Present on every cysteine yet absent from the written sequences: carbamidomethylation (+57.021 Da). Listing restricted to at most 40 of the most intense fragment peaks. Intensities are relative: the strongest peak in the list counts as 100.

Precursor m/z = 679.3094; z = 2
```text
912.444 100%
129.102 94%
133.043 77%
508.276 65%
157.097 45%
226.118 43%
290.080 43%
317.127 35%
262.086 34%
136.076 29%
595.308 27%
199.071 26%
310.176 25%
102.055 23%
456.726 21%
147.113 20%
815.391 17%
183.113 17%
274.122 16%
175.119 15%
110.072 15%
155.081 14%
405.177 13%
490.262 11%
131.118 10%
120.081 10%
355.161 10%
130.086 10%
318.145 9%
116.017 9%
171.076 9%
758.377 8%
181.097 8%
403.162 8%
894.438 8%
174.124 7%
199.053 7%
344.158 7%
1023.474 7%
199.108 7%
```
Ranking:
#1 [+43.0058]-ICEPGYSPTYK 0.99
Mods: carbamylation on the N-terminus
Formula: C60H88N14O20S
Intensity explained: 78%
Precursor neutral mass: 1356.604 Da
Annotated peaks:
```text
912.444 100% y8
129.102 94% a1
133.043 77% immonium C(cam)
508.276 65% y4
157.097 45% b1
226.118 43% ?
290.080 43% int CE
317.127 35% b2
262.086 34% int CE-CO
136.076 29% immonium Y
595.308 27% y5
199.071 26% ?
310.176 25% y2
102.055 23% immonium E
456.726 21% y8^2
147.113 20% y1
815.391 17% y7
183.113 17% ?
274.122 16% ?
175.119 15% ?
110.072 15% ?
155.081 14% int PG
405.177 13% int PGYS
490.262 11% y4-H2O
131.118 10% ?
120.081 10% ?
355.161 10% ?
130.086 10% y1-NH3
318.145 9% int PGY
116.017 9% ?
171.076 9% ?
758.377 8% y6
181.097 8% int PT-H2O
403.162 8% ?
894.438 8% y8-H2O
174.124 7% ?
199.053 7% ?
344.158 7% ?
1023.474 7% y9-H2O
199.108 7% int PT
```

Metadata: Species sampled: Homo sapiens. The sample: material: lung tissue; clinical group: lung squamous cell carcinoma tumor; method: label-free LC-MS/MS, Q Exactive, basic reversed-phase fractionation; fraction: bRPLC fraction 06. Proteins were proteolysed with trypsin. Which fragmentation method? HCD.